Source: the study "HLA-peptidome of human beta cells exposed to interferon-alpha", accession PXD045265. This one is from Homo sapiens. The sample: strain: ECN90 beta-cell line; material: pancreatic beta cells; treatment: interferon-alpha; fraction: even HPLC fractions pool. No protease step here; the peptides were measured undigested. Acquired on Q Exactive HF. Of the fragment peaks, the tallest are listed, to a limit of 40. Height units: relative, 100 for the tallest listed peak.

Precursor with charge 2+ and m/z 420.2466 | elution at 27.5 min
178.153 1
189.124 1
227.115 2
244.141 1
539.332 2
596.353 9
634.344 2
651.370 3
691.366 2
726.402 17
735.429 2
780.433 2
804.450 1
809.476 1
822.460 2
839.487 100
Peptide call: SRGPPRGL
Confidence: 0.90
Mods: none
Molecular formula: C35H62N14O10
Calculated mass: 838.4773 Da
Precursor error: +1.6 ppm
Explained intensity: 84%
Cleavages seen: 3 of 7
Protein: RNA-binding motif protein, X chromosome (RBMX, P38159)
Measured neutral mass: 838.479 Da
Stretches of unproven order: S1-R2, P4-R6, G7-L8
What each peak is: precursor (839.487), y(6) (596.353), b(6) (651.370), b(2)-NH3 (227.115), y(5) (539.332), b(7)-NH3 (691.366), b(6)-NH3 (634.344), y(7)-NH3 (735.429), b(2) (244.141), y(2) (189.124)